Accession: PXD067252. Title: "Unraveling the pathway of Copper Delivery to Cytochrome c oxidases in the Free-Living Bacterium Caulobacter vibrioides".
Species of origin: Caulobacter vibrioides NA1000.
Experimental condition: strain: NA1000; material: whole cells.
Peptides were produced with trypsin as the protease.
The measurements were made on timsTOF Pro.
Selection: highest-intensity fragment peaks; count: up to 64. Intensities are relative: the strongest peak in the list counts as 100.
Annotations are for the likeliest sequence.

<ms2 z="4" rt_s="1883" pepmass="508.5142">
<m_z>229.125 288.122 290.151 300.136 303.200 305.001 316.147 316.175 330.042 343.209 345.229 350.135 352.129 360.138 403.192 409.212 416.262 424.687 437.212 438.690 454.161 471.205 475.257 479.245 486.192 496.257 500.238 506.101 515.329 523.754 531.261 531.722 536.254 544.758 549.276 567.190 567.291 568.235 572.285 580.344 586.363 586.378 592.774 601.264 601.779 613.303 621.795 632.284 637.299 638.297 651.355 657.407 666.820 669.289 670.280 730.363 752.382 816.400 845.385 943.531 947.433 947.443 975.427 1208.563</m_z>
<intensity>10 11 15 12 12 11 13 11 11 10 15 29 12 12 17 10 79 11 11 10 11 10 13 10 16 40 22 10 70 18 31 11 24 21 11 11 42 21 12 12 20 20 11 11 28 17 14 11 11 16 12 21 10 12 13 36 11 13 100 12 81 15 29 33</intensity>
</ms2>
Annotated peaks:
a9: 947.433
y4: 416.262
y5: 515.329
b9: 975.427
b11++: 601.779
b10-NH3++: 536.254
y7: 657.407
b10++: 544.758
y6: 586.363
y3: 345.229
b3: 360.138
int. PMA: 300.136
y10: 943.531
b11-H2O++: 592.774
b12++: 637.299
b8++: 438.690
Best hit: MPMAGHHNVLNATAAVAVAR [99%]
Calculated mass: 2030.0302 Da
Intensity explained: 35%
Source protein: UDP-N-acetylmuramate--L-alanine ligase (murC, B8H086)
Species: Caulobacter vibrioides
Observed mass: 2030.028 Da